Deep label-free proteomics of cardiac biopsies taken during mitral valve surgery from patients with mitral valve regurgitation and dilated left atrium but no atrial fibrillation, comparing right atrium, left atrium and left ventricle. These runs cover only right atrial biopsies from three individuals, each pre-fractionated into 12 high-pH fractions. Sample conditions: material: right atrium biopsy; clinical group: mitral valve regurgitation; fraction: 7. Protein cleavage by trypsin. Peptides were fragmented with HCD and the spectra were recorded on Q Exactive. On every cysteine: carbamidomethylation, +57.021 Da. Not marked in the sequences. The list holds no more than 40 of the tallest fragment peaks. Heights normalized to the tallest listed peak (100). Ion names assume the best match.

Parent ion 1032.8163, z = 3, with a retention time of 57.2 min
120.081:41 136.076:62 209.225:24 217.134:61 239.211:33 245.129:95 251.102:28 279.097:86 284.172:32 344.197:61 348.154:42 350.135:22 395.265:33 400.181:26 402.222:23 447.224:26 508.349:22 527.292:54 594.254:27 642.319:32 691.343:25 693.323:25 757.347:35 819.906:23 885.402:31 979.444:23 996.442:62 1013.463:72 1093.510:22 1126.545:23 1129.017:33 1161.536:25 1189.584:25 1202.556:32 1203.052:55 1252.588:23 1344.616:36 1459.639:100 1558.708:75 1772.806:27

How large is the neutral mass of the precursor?
3095.427 Da, from (m/z − 1.00728) × 3.

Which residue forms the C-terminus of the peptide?
It is lysine (K).

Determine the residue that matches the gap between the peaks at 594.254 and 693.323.
Observed difference: 99.069. Matching residue: valine (V). Residue mass: 99.068.

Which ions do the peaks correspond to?
284.172 -> y2 | 527.292 -> y5 | 642.319 -> y6 | 757.347 -> y7 | 885.402 -> y8 | 1013.463 -> y9 | 1126.545 -> y10 | 1344.616 -> y11 | 1459.639 -> y12 | 1558.708 -> y13 | 1772.806 -> y15 | 979.444 -> y17++ | 1093.510 -> y19++ | 1129.017 -> y20++ | 1202.556 -> y21++ | 279.097 -> b2 | 350.135 -> b3 | 594.254 -> b5 | 693.323 -> b6 | 996.442 -> y9-NH3 | 251.102 -> a2 | 217.134 -> internal PF-CO | 245.129 -> internal PF | 344.197 -> internal PFV | 348.154 -> internal FAE | 400.181 -> internal VNAD | 447.224 -> internal VFAE | 691.343 -> internal PFVFAE | 120.081 -> imm. F | 136.076 -> imm. Y | 1203.052 -> y21++ iso1

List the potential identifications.
  YDAPFVFAEVNADVVDW[Dioxidation]IQQDDGSVHK (90%)

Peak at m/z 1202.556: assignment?
The annotation at m/z 1202.556 is y21++, which stands for the last 21 residues (FAEVNADVVDWIQQDDGSVHK), charge 2+.